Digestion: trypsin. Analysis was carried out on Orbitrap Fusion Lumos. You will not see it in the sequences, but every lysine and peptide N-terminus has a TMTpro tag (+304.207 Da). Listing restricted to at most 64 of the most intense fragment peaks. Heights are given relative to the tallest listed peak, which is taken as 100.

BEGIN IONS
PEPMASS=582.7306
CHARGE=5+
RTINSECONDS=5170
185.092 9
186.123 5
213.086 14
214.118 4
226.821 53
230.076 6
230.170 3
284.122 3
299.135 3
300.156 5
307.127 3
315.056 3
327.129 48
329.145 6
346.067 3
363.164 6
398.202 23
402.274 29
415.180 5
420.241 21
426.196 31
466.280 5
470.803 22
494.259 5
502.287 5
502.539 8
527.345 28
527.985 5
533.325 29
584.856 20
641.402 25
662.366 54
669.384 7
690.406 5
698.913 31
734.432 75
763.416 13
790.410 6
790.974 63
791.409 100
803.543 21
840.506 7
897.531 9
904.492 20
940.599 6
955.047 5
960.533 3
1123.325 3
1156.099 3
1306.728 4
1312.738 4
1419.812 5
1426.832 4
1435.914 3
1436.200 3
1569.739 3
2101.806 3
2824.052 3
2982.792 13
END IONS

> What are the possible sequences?
DLEEIPDNVIADLDIHPVKR, firm, 99%

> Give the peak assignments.
185.092 int(PD-CO)
186.123 int(NV-CO)
213.086 int(PD)
214.118 int(NV)
230.076 int(DN)
300.156 int(IAD)
327.129 int(PDN)
329.145 int(DNV)
402.274 y4^2
415.180 int(ADLD)
420.241 b1
426.196 int(PDNV)
466.280 y9^3
470.803 y5^2
527.345 y6^2
533.325 b2
584.856 y7^2
641.402 y8^2
662.366 b3
669.384 y15^3
690.406 y9-NH3^2
698.913 y9^2
734.432 y10^2
763.416 a4
790.974 y11^2
791.409 b4
803.543 y4
840.506 y12^2
897.531 y13^2
904.492 b5
940.599 y5
955.047 y14^2

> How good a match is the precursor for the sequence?
Using the theoretical m/z of 582.7304, one obtains an error of +0.4 ppm.

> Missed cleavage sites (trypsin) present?
The missed-cleavage count is 1, with no cut after K19.

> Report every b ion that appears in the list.
b1, b2, b3, b4 and b5.